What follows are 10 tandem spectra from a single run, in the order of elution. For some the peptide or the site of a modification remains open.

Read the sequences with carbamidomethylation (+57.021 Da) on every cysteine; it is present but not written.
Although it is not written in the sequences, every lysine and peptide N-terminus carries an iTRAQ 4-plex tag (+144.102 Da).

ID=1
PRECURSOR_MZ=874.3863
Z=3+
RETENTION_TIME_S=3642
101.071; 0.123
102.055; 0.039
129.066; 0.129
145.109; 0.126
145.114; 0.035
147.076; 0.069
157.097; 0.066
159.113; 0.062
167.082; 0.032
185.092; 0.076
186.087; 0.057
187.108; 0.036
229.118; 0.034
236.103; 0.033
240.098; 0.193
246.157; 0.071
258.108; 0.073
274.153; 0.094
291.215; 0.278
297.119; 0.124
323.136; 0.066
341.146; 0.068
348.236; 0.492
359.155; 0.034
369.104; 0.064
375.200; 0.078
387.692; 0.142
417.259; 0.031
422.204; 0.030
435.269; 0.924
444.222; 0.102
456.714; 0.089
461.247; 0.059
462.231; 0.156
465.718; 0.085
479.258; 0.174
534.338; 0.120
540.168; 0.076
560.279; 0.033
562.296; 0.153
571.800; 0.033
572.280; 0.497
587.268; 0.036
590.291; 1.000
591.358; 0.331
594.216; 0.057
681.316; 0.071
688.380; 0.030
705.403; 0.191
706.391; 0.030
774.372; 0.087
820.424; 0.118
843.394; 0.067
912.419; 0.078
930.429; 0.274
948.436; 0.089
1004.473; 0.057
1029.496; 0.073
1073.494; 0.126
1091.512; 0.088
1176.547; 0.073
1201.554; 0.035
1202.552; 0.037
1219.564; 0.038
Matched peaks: 291.215: y1; 348.236: y2; 435.269: y3; 534.338: y4; 591.358: y5; 705.403: y6; 820.424: y7; 274.153: b1; 375.200: b2; 462.231: b3; 590.291: b4; 774.372: b6; 948.436: b8; 1176.547: b10; 417.259: y3-H2O; 688.380: y6-NH3; 1004.473: y9-H3PO4; 1091.512: y10-H3PO4; 1219.564: y12-H3PO4; 444.222: b3-H2O; 572.280: b4-H2O; 843.394: b7-H2O; 930.429: b8-H2O; 1029.496: b9-H2O; 246.157: a1; 562.296: a4; 129.066: GA internal; 157.097: GV internal; 159.113: SV-CO internal; 167.082: PS-H2O internal; 185.092: PS internal; 186.087: QG internal; 187.108: SV internal; 229.118: VE internal; 240.098: EQ-H2O internal; 258.108: EQ internal; 359.155: PSSS internal; 587.268: PSSSVE internal; 101.071: Q immonium; 102.055: E immonium; 145.109: whole tag
Sequences that fit:
1. ETSQPSSSVEQGASS(ph)DDNGVSGK (0.75)
2. ETSQPSSSVEQGAS(ph)SDDNGVSGK (0.25)
Source protein: Tyrosine-protein phosphatase non-receptor type 13 (Ptpn13, Q64512) | Precursor neutral mass: 2620.137 Da

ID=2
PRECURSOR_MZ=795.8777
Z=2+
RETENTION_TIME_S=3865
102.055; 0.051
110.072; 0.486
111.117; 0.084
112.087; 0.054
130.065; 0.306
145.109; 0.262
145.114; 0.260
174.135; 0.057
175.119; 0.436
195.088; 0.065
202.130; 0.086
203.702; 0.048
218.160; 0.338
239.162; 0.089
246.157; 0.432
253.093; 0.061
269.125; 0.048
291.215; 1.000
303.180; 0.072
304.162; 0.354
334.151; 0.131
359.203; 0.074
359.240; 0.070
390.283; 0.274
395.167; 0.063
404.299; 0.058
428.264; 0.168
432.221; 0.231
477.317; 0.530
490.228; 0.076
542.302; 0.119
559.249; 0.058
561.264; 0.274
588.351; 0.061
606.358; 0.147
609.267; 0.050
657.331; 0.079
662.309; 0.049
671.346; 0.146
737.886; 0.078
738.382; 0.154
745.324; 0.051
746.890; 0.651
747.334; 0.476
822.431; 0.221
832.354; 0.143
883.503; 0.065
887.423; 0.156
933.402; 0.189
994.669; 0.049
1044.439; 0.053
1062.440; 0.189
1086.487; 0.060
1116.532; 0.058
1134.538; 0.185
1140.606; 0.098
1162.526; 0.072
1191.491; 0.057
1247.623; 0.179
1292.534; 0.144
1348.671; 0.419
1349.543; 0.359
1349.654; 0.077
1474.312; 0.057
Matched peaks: 291.215: y1; 390.283: y2; 477.317: y3; 606.358: y4; 822.431: y6; 246.157: b1; 359.240: b2; 588.351: y4-H2O; 1134.538: y9-H3PO4; 1247.623: y10-H3PO4; 428.264: b3-H3PO4; 542.302: b4-H3PO4; 671.346: b5-H3PO4; 887.423: b7-H3PO4; 218.160: a1; 746.890: parent-H3PO4^2; 102.055: E immonium; 145.109: whole tag
Sequences that fit:
1. TLS(ph)NESEESVK (0.99)
Modifications: phosphorylation on S3 | Matched intensity: 43% | Bonds covered: 7 of 10 | Source protein: Lysine-specific demethylase 2B (Kdm2b, Q6P1G2) | Precursor neutral mass: 1589.741 Da

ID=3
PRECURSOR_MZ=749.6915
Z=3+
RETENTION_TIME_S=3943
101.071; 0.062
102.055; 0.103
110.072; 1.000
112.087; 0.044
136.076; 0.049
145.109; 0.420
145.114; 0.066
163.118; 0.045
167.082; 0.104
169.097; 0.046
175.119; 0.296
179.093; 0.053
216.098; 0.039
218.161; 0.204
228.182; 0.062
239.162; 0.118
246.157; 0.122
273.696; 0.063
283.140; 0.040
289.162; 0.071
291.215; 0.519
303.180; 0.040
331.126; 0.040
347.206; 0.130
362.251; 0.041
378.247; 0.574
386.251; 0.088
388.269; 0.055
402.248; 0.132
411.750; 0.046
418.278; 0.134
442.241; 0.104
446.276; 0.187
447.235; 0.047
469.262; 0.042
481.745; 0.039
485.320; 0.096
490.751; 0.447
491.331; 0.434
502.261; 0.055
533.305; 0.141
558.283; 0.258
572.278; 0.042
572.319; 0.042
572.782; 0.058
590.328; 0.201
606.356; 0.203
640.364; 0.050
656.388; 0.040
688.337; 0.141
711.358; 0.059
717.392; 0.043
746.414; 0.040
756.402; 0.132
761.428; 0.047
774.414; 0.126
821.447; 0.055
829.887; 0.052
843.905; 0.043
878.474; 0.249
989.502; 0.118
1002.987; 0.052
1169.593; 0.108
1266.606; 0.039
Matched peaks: 291.215: y1; 378.247: y2; 491.331: y3; 606.356: y4; 821.447: y6; 878.474: y7; 1169.593: y9; 246.157: b1; 347.206: b2; 446.276: b3; 533.305: b4; 590.328: b5; 774.414: b7; 717.392: y5-NH3; 989.502: y8-NH3; 688.337: y11-H3PO4^2; 572.319: b5-H2O; 756.402: b7-H2O; 447.235: b8-H2O^2; 490.751: b9-H3PO4^2; 572.278: b10-H3PO4^2; 829.887: b15-H3PO4^2; 218.161: a1; 418.278: a3; 746.414: a7; 216.098: SQ internal; 331.126: SQD internal; 101.071: Q immonium; 110.072: H immonium; 136.076: Y immonium; 145.109: whole tag; 572.782: b10-H3PO4^2+i
Sequences that fit:
1. TTVSGPSHS(ph)YQGSQDLSK (0.90)
2. TTVSGPS(ph)HSYQGSQDLSK (0.10)
Modifications: phosphorylation on S9 | Matched intensity: 72% | Bonds covered: 13 of 17 | Source protein: Dehydrogenase/reductase SDR family member 13 (Dhrs13, Q5SS80) | Precursor neutral mass: 2246.053 Da

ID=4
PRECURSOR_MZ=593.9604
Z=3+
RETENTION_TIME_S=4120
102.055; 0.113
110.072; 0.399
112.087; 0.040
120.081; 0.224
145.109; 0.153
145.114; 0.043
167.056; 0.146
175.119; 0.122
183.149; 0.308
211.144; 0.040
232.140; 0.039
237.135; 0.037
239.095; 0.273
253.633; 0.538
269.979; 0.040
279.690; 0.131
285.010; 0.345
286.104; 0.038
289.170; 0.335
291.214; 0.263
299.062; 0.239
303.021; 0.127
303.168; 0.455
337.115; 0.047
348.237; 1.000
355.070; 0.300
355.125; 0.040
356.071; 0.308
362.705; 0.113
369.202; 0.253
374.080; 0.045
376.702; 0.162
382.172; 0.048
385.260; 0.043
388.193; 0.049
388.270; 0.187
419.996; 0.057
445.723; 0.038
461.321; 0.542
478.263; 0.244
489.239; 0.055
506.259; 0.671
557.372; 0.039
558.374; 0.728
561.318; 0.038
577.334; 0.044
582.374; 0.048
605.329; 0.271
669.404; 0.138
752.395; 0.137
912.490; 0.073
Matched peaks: 291.214: y1; 348.237: y2; 461.321: y3; 558.374: y4; 279.690: y4^2; 232.140: b1; 369.202: b2; 506.259: b3; 253.633: b3^2; 605.329: b4; 303.168: b4^2; 752.395: b5; 376.702: b5^2; 669.404: y5-H2O; 478.263: a3; 577.334: a4; 183.149: PL-CO internal; 211.144: PL internal; 237.135: HV internal; 102.055: E immonium; 110.072: H immonium; 120.081: F immonium; 145.109: whole tag
Sequences that fit:
1. SHHVFSSS(ph)EPLGK (0.35)
2. SHHVFSS(ph)SEPLGK (0.35)
3. SHHVFS(ph)SSEPLGK (0.25)
Source protein: Inactive tyrosine-protein kinase PRAG1 (Prag1, Q571I4) | Precursor neutral mass: 1778.859 Da

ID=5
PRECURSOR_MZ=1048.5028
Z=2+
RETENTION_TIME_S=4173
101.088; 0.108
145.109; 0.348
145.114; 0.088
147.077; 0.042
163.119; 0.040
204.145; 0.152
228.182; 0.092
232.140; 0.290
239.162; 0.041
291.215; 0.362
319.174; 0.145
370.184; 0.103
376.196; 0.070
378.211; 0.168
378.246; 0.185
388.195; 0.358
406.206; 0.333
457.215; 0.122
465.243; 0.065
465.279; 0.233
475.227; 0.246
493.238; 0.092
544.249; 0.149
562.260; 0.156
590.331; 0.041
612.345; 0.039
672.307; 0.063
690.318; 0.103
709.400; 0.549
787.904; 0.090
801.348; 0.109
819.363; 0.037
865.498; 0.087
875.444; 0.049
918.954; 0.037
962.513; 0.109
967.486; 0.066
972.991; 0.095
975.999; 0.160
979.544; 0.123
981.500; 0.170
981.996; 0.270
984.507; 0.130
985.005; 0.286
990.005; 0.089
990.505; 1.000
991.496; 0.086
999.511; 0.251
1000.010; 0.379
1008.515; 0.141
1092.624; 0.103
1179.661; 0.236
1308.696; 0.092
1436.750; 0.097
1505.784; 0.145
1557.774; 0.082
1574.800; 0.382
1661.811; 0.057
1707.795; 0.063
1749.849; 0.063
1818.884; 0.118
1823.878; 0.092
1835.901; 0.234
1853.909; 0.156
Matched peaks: 291.215: y1; 378.246: y2; 465.279: y3; 612.345: y4; 709.400: y5; 865.498: y6; 979.544: y7; 1092.624: y8; 1179.661: y9; 590.331: y9^2; 1308.696: y10; 1436.750: y11; 232.140: b1; 319.174: b2; 406.206: b3; 493.238: b4; 962.513: y7-NH3; 1505.784: y12-H3PO4; 388.195: b3-H2O; 475.227: b4-H2O; 562.260: b5-H3PO4; 690.318: b6-H3PO4; 819.363: b7-H3PO4; 1707.795: b15-H3PO4; 204.145: a1; 378.211: a3; 465.243: a4; 999.511: parent-H3PO4^2; 145.109: whole tag; 1000.010: parent-H3PO4^2+i
Sequences that fit:
1. SSSSS(ph)QESLNRPFSSK (0.98)
Modifications: phosphorylation on S5 | Matched intensity: 53% | Bonds covered: 15 of 15 | Source protein: CLIP-associating protein 2 (Clasp2, Q8BRT1) | Precursor neutral mass: 2094.991 Da

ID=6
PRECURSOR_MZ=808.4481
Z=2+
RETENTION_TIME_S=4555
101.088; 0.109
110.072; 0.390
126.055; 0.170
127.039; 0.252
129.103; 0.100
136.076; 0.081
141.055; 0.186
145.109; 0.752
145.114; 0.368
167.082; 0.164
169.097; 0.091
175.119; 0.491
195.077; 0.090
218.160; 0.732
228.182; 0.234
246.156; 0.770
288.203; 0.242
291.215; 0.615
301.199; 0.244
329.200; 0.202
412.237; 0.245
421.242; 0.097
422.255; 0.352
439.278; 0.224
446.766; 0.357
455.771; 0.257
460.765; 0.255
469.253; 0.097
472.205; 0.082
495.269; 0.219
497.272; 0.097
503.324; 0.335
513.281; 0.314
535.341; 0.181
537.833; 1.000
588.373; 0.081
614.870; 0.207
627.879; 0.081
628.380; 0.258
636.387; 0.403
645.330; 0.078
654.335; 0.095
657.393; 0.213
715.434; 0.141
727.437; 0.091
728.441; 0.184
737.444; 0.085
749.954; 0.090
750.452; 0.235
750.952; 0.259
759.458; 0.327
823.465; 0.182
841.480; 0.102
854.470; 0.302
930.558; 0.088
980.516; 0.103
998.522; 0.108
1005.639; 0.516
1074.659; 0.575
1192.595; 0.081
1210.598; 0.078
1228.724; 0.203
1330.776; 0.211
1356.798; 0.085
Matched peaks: 291.215: y1; 422.255: y2; 535.341: y3; 636.387: y4; 1005.639: y6; 503.324: y6^2; 246.156: b1; 980.516: b6; 1074.659: y7-H3PO4; 537.833: y7-H3PO4^2; 513.281: b4-H3PO4; 654.335: b9-H2O^2; 218.160: a1; 759.458: parent-H3PO4^2; 715.434: PKTLM internal; 145.109: whole tag
Sequences that fit:
1. TPTS(ph)PKTLMK (0.98)
Modifications: phosphorylation on S4 | Matched intensity: 45% | Bonds covered: 6 of 9 | Source protein: Tight junction protein 1 (Tjp1, P39447) | Precursor neutral mass: 1614.882 Da

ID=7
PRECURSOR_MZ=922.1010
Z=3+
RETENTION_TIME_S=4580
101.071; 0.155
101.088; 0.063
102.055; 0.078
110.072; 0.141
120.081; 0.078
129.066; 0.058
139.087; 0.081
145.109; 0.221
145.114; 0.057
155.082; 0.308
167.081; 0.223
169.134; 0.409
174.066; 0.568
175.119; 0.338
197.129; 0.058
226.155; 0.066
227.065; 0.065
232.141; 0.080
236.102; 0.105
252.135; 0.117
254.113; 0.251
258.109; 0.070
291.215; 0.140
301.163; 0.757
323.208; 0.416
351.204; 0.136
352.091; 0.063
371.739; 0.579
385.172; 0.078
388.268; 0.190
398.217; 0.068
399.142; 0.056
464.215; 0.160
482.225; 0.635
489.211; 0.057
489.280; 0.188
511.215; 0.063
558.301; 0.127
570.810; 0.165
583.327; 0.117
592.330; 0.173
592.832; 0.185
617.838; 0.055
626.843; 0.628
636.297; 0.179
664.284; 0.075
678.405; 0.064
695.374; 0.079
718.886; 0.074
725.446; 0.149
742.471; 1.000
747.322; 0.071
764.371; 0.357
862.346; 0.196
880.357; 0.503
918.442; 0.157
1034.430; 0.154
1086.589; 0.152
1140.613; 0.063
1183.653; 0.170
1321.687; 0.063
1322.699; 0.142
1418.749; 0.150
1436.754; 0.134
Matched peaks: 175.119: y1; 323.208: y4^2; 742.471: y5; 371.739: y5^2; 1086.589: y8; 1183.653: y9; 592.330: y9^2; 232.141: b1; 399.142: b2; 664.284: b5; 880.357: b7; 1034.430: b9; 725.446: y5-NH3; 583.327: y9-H2O^2; 626.843: y10-H3PO4^2; 1436.754: y12-H3PO4; 718.886: y12-H3PO4^2; 301.163: b2-H3PO4; 398.217: b3-H3PO4; 747.322: b6-H2O; 862.346: b7-H2O; 155.082: PG internal; 169.134: PV-CO internal; 197.129: PV internal; 252.135: PGP internal; 258.109: QE internal; 351.204: PGPV internal; 352.091: PSS(ph) internal; 385.172: PATD internal; 482.225: PPATD internal; 636.297: PSQEPP internal; 101.071: Q immonium; 102.055: E immonium; 145.109: whole tag; 592.832: y9^2+i
Sequences that fit:
1. SS(ph)PPATDPGPVPSS(ph)PSQEPPTKR (0.90)
2. SS(ph)PPATDPGPVPS(ph)SPSQEPPTKR (0.10)
Modifications: phosphorylation on S2 and phosphorylation on S14 | Matched intensity: 68% | Bonds covered: 10 of 22 | Source protein: UBX domain-containing protein 1 (Ubxn1, Q922Y1) | Precursor neutral mass: 2763.281 Da

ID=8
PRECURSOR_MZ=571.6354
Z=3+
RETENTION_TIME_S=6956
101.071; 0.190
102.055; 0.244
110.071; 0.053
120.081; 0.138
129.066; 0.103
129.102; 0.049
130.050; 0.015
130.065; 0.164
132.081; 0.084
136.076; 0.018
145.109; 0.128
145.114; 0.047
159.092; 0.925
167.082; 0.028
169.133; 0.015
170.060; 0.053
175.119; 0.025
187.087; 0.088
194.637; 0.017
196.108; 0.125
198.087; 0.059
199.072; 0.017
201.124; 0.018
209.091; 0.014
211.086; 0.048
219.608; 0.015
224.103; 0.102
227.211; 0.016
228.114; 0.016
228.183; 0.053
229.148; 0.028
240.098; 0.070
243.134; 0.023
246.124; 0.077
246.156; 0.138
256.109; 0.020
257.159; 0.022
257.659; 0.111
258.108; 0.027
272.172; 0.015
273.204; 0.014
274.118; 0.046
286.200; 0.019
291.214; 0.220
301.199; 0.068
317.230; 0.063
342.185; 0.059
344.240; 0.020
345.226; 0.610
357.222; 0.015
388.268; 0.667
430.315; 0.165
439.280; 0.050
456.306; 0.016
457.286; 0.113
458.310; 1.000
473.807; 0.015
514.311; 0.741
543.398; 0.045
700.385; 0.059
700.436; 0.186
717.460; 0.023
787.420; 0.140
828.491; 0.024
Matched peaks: 291.214: y1; 388.268: y2; 194.637: y2^2; 246.156: b1; 345.226: b2; 458.310: b3; 700.436: b5; 828.491: b6; 273.204: y1-H2O; 457.286: y3-H3PO4; 229.148: y3-H3PO4^2; 514.311: y4-H3PO4; 257.659: y4-H3PO4^2; 700.385: y5-H3PO4; 787.420: y6-H3PO4; 317.230: a2; 430.315: a3; 240.098: EQ-H2O internal; 243.134: IE internal; 246.124: SW-CO internal; 256.109: SW-H2O internal; 258.108: EQ internal; 274.118: SW internal; 101.071: Q immonium; 102.055: E immonium; 159.092: W immonium; 145.109: whole tag
Sequences that fit:
1. TVIIEQSWGS(ph)PK (0.99)
Modifications: phosphorylation on S10 | Matched intensity: 78% | Bonds covered: 7 of 11 | Source protein: 60 kDa heat shock protein, mitochondrial (Hspd1, P63038) | Precursor neutral mass: 1711.884 Da

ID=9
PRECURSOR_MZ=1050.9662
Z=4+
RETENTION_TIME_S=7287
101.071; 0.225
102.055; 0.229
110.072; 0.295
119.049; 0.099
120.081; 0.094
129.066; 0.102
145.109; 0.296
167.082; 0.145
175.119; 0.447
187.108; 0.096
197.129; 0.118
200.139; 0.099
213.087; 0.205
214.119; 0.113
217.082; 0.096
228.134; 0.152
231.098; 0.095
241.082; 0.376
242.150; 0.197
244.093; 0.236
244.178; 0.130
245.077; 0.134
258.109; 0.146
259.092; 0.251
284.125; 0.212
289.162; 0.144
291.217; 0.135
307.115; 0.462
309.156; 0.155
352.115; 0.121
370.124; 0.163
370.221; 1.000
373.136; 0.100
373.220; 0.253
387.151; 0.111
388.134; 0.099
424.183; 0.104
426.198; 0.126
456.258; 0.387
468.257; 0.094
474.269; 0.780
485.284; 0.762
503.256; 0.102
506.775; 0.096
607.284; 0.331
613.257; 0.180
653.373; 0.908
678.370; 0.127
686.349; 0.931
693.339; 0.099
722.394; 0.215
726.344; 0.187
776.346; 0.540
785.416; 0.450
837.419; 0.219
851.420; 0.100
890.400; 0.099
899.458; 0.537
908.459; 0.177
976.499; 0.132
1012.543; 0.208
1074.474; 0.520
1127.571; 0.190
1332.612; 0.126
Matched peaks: 175.119: y1; 289.162: y2; 485.284: y4; 653.373: y6; 244.178: b1; 373.220: b2; 474.269: b3; 686.349: b5; 785.416: b6; 899.458: b7; 1012.543: b8; 1127.571: b9; 370.221: y3-H2O; 468.257: y4-NH3; 722.394: y7-H3PO4; 837.419: y8-H3PO4; 908.459: y9-H3PO4; 456.258: b3-H2O; 197.129: PV internal; 200.139: NL-CO internal; 213.087: PD internal; 214.119: VN internal; 217.082: TD internal; 228.134: NL internal; 231.098: ET internal; 241.082: EE-H2O internal; 242.150: IQ internal; 244.093: DQ internal; 245.077: DE internal; 258.109: QE internal; 259.092: EE internal; 370.124: EEE-H2O internal; 373.136: DQE internal; 387.151: QEE internal; 388.134: EEE internal; 426.198: PDVN internal; 101.071: Q immonium; 102.055: E immonium; 110.072: H immonium; 145.109: whole tag
Sequences that fit:
1. VETPDVNLDQEEEIQMETDEGQGGVNGHADS(ph)PAPVNR (0.90)
Modifications: phosphorylation on S31 | Matched intensity: 73% | Bonds covered: 12 of 36 | Source protein: DNA replication licensing factor MCM6 (Mcm6, P97311) | Precursor neutral mass: 4199.836 Da

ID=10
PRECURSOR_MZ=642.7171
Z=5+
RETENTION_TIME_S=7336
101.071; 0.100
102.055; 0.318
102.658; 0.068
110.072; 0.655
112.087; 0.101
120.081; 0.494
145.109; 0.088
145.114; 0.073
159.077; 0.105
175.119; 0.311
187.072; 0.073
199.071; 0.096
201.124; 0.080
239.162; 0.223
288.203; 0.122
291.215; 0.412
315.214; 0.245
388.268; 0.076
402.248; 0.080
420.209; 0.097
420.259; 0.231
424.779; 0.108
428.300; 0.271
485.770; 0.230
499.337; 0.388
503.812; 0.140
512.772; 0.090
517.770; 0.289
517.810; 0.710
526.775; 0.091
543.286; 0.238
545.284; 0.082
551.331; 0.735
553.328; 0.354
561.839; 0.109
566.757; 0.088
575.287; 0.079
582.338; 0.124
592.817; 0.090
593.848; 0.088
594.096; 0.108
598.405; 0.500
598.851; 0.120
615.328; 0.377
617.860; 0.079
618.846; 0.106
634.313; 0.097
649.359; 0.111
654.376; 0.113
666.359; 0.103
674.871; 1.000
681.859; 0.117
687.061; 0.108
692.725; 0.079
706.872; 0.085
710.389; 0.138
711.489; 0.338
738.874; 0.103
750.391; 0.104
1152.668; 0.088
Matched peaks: 175.119: y1; 615.328: y5; 566.757: y9^2; 315.214: b2; 428.300: b3; 499.337: b4; 598.405: b5; 711.489: b6; 424.779: b7^2; 517.810: b9^2; 553.328: b10^2; 674.871: b12^2; 710.389: b13^2; 551.331: y5-CH4SO; 517.770: y9-H3PO4^2; 575.287: y10-H3PO4^2; 738.874: y13-H3PO4^2; 666.359: b12-NH3^2; 159.077: GE-CO internal; 187.072: GE internal; 101.071: Q immonium; 102.055: E immonium; 110.072: H immonium; 112.087: R-NH3 immonium; 145.109: whole tag
Sequences that fit:
1. LGIAVIHGEAQDAESDLVDGRHS(ph)PPM(ox)VR (0.99)
Modifications: phosphorylation on S23 and oxidation on M26 | Matched intensity: 62% | Bonds covered: 13 of 27 | Source protein: Phosphoribosyl pyrophosphate synthase-associated protein 2 (Prpsap2, Q8R574) | Precursor neutral mass: 3208.549 Da

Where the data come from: The origin of the sample is Mus musculus. The study asks how type I interferon (IFN-α) changes protein phosphorylation in the brain. Primary mouse microglia and astrocytes were treated with IFN-α for 0, 5, 15 and 30 min, and cerebella of transgenic GIFN39 mice with brain-targeted IFN-α production were compared with wild-type mice. Conditions were multiplexed with isobaric labels, and peptides were split into phospho-enriched and non-phosphorylated populations with HILIC fractionation. Peptides were generated by digestion with trypsin. Run on Q Exactive.